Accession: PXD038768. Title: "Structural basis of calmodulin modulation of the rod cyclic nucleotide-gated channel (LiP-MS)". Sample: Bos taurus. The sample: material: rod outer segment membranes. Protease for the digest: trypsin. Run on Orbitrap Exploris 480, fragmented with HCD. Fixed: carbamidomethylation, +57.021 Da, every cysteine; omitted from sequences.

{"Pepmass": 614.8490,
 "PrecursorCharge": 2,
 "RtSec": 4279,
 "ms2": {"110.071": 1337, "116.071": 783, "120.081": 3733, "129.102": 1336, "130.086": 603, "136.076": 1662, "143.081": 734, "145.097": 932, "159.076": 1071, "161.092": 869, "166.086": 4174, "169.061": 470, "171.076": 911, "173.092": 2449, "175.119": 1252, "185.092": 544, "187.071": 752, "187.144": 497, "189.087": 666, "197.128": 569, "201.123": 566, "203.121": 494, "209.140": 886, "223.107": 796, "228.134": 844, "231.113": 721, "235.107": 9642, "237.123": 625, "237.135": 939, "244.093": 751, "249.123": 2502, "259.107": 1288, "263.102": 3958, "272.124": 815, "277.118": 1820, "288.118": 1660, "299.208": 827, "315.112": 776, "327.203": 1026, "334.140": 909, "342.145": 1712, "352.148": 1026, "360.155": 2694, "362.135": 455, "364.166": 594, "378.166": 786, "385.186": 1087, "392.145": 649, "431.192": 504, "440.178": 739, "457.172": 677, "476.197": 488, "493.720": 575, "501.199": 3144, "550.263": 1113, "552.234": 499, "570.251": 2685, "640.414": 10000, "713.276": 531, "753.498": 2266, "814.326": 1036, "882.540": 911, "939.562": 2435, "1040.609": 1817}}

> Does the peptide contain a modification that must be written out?
No, nothing to report.

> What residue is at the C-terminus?
R = arginine.

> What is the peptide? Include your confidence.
{"STTGEIPVVAVR": 0.99}

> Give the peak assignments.
175.119	y1
640.414	y6
753.498	y7
882.540	y8
939.562	y9
1040.609	y10
189.087	b2
476.197	b5
171.076	b2-H2O
272.124	b3-H2O
161.092	a2
288.118	internal TGE

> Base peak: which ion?
m/z 640.414 corresponds to y6, i.e. the last 6 residues (PVVAVR), charge 1+.

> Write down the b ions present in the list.
b2 and b5.

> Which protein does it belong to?
Protein disulfide-isomerase A3 (PDIA3, P38657), residues 318 to 329.

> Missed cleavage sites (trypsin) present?
Missed sites: 0.